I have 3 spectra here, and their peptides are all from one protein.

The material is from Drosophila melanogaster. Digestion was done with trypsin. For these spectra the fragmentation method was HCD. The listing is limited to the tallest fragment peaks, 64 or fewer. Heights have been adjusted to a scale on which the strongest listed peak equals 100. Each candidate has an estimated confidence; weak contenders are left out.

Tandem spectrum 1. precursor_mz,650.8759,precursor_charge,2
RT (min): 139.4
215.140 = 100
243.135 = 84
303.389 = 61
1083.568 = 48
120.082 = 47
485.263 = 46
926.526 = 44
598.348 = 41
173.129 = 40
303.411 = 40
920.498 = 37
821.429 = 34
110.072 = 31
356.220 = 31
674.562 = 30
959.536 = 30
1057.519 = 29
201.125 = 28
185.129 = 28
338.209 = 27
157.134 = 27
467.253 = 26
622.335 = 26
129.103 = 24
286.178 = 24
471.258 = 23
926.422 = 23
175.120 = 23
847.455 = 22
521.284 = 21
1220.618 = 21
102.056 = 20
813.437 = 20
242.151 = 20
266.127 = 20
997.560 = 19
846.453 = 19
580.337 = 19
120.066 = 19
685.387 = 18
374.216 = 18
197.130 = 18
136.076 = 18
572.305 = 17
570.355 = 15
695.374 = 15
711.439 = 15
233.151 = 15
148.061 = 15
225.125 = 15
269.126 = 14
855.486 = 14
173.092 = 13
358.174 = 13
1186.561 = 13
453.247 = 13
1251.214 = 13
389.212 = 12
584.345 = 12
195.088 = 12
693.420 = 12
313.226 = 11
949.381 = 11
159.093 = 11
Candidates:
1) ELIEIISGAAALT, 99%
Fragment assignments:
215.140 = 100 a2
243.135 = 84 b2
303.389 = 61 ?
1083.568 = 48 ?
120.082 = 47 ?
485.263 = 46 b4
926.526 = 44 b9
598.348 = 41 b5
173.129 = 40 ?
303.411 = 40 ?
920.498 = 37 ?
821.429 = 34 ?
110.072 = 31 ?
356.220 = 31 b3
674.562 = 30 ?
959.536 = 30 ?
1057.519 = 29 ?
201.125 = 28 ?
185.129 = 28 ?
338.209 = 27 b3-H2O
157.134 = 27 ?
467.253 = 26 b4-H2O
622.335 = 26 ?
129.103 = 24 ?
286.178 = 24 y3-H2O
471.258 = 23 ?
926.422 = 23 ?
175.120 = 23 ?
847.455 = 22 ?
521.284 = 21 ?
1220.618 = 21 ?
102.056 = 20 a1
813.437 = 20 ?
242.151 = 20 ?
266.127 = 20 ?
997.560 = 19 b10
846.453 = 19 ?
580.337 = 19 b5-H2O
120.066 = 19 y1
685.387 = 18 y8-H2O
374.216 = 18 ?
197.130 = 18 ?
136.076 = 18 ?
572.305 = 17 y7-H2O
570.355 = 15 a5
695.374 = 15 ?
711.439 = 15 b6
233.151 = 15 y2
148.061 = 15 ?
225.125 = 15 b2-H2O
269.126 = 14 ?
855.486 = 14 b8
173.092 = 13 ?
358.174 = 13 ?
1186.561 = 13 ?
453.247 = 13 ?
1251.214 = 13 ?
389.212 = 12 ?
584.345 = 12 ?
195.088 = 12 ?
693.420 = 12 b6-H2O
313.226 = 11 ?
949.381 = 11 ?
159.093 = 11 ?
Another precursor seems to contribute: LSSESLLHYVAQTFAAGR [z=3] - y1 175.12, b2 201.13, y4 374.22, y5 521.28, y6 622.34, y8 821.43, y9 920.50, y10 1083.57, y11 1220.62

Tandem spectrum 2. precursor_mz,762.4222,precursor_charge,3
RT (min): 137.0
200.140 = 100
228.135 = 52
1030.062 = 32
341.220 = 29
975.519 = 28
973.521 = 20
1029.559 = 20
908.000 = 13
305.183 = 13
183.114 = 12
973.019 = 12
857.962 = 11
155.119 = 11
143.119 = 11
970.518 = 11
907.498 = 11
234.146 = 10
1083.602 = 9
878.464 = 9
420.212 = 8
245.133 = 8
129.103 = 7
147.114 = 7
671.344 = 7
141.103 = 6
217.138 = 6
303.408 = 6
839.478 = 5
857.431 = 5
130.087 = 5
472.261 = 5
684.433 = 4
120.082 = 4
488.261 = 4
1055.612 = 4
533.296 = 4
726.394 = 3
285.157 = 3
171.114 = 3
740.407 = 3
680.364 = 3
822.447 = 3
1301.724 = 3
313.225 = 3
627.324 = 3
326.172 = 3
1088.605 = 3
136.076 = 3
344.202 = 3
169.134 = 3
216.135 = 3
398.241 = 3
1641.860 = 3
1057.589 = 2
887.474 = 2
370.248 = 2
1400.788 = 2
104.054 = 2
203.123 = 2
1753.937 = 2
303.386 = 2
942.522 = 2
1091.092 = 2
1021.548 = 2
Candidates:
1) NILMVANEVGRLPPTFLDASK, 99%
Fragment assignments:
200.140 = 100 a2
228.135 = 52 b2
1030.062 = 32 y19++ iso1
341.220 = 29 b3
975.519 = 28 y9
973.521 = 20 y18++ iso1
1029.559 = 20 y19++
908.000 = 13 y17++ iso1
305.183 = 13 y3
183.114 = 12 ?
973.019 = 12 y18++
857.962 = 11 y16++
155.119 = 11 ?
143.119 = 11 int VA-CO
970.518 = 11 ?
907.498 = 11 y17++
234.146 = 10 y2
1083.602 = 9 ?
878.464 = 9 y8
420.212 = 8 y4
245.133 = 8 int LM
129.103 = 7 y1-H2O
147.114 = 7 y1
671.344 = 7 int PPTFLD
141.103 = 6 ?
217.138 = 6 int LM-CO
303.408 = 6 ?
839.478 = 5 ?
857.431 = 5 ?
130.087 = 5 y1-NH3
472.261 = 5 b4
684.433 = 4 ?
120.082 = 4 imm. F
488.261 = 4 y9++
1055.612 = 4 ?
533.296 = 4 y5
726.394 = 3 ?
285.157 = 3 int VAN
171.114 = 3 int VA
740.407 = 3 ?
680.364 = 3 y6
822.447 = 3 y15++
1301.724 = 3 y12
313.225 = 3 a3
627.324 = 3 ?
326.172 = 3 ?
1088.605 = 3 y10
136.076 = 3 ?
344.202 = 3 int LMV
169.134 = 3 ?
216.135 = 3 y2-H2O
398.241 = 3 ?
1641.860 = 3 ?
1057.589 = 2 ?
887.474 = 2 ?
370.248 = 2 ?
1400.788 = 2 y13
104.054 = 2 imm. M
203.123 = 2 ?
1753.937 = 2 ?
303.386 = 2 ?
942.522 = 2 ?
1091.092 = 2 ?
1021.548 = 2 ?

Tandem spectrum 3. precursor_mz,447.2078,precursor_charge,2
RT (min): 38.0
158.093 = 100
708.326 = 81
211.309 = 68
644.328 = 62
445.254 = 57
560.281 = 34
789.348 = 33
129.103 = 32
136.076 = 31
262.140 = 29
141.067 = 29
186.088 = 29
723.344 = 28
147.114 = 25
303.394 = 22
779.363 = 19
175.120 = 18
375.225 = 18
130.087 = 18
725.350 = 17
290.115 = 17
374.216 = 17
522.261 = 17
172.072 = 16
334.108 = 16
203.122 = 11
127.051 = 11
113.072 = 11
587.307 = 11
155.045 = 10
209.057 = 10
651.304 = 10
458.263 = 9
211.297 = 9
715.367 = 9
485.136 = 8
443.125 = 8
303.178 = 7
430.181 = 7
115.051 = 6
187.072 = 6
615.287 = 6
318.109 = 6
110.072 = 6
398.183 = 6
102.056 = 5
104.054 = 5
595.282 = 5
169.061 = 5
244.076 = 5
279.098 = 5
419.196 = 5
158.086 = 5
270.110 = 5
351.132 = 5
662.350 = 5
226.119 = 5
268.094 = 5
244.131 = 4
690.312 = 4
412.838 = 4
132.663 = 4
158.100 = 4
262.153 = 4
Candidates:
1) NAGEM[Oxidation]IDK, 99%
Fragment assignments:
158.093 = 100 a2
708.326 = 81 y6
211.309 = 68 ?
644.328 = 62 y6-CH4SO
445.254 = 57 ?
560.281 = 34 ?
789.348 = 33 ?
129.103 = 32 y1-H2O
136.076 = 31 ?
262.140 = 29 y2
141.067 = 29 ?
186.088 = 29 b2
723.344 = 28 ?
147.114 = 25 y1
303.394 = 22 ?
779.363 = 19 y7
175.120 = 18 ?
375.225 = 18 y3
130.087 = 18 y1-NH3
725.350 = 17 ?
290.115 = 17 ?
374.216 = 17 ?
522.261 = 17 y4
172.072 = 16 ?
334.108 = 16 int GEM[Oxidation]
203.122 = 11 ?
127.051 = 11 ?
113.072 = 11 ?
587.307 = 11 y5-CH4SO
155.045 = 10 ?
209.057 = 10 ?
651.304 = 10 y5
458.263 = 9 y4-CH4SO
211.297 = 9 ?
715.367 = 9 y7-CH4SO
485.136 = 8 ?
443.125 = 8 ?
303.178 = 7 ?
430.181 = 7 ?
115.051 = 6 ?
187.072 = 6 ?
615.287 = 6 ?
318.109 = 6 ?
110.072 = 6 ?
398.183 = 6 ?
102.056 = 5 imm. E
104.054 = 5 imm. M
595.282 = 5 ?
169.061 = 5 b2-NH3
244.076 = 5 ?
279.098 = 5 ?
419.196 = 5 ?
158.086 = 5 ?
270.110 = 5 ?
351.132 = 5 ?
662.350 = 5 ?
226.119 = 5 ?
268.094 = 5 ?
244.131 = 4 y2-H2O
690.312 = 4 y6-H2O
412.838 = 4 ?
132.663 = 4 ?
158.100 = 4 ?
262.153 = 4 ?

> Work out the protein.
ATP synthase subunit gamma, mitochondrial (ATPsyngamma, O01666).

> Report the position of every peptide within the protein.
NILMVANEVGRLPPTFLDASK (147-167), NAGEMIDK (262-269), ELIEIISGAAALT (285-297).

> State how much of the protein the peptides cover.
14% of the sequence (42 out of 297 residues).